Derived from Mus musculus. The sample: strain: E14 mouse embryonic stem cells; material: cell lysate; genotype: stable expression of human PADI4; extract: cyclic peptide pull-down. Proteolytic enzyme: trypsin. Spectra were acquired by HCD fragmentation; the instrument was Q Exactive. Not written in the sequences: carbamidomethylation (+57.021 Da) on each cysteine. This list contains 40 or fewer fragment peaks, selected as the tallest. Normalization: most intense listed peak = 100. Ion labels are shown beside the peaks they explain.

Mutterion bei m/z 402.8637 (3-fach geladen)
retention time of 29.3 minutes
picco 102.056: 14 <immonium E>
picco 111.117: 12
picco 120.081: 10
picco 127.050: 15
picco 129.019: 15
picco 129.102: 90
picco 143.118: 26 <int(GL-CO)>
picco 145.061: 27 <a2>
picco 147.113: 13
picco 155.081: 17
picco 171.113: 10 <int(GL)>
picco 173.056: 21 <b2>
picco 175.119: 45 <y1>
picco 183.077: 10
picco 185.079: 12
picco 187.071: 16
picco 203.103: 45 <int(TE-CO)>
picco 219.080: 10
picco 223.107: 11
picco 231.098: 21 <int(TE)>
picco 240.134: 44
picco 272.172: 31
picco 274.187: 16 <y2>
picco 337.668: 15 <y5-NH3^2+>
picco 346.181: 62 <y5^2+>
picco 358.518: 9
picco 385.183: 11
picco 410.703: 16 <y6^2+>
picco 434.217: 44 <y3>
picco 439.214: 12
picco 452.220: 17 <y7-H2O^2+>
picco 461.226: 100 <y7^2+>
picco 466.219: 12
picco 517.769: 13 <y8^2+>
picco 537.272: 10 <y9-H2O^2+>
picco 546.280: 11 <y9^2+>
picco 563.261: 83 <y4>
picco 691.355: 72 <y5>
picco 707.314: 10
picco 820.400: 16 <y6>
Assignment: DGLTEKECVR (prob. 0.99)
Modified residues: only the fixed ones
Elemental formula: C48H83N15O19S
Calculated mass: 1205.5710 Da
Share of listed intensity explained: 66%
Bond coverage: 9 of 9
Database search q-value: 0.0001
Protein: DNA (cytosine-5)-methyltransferase 1 (Dnmt1, P13864)
Location: 34-43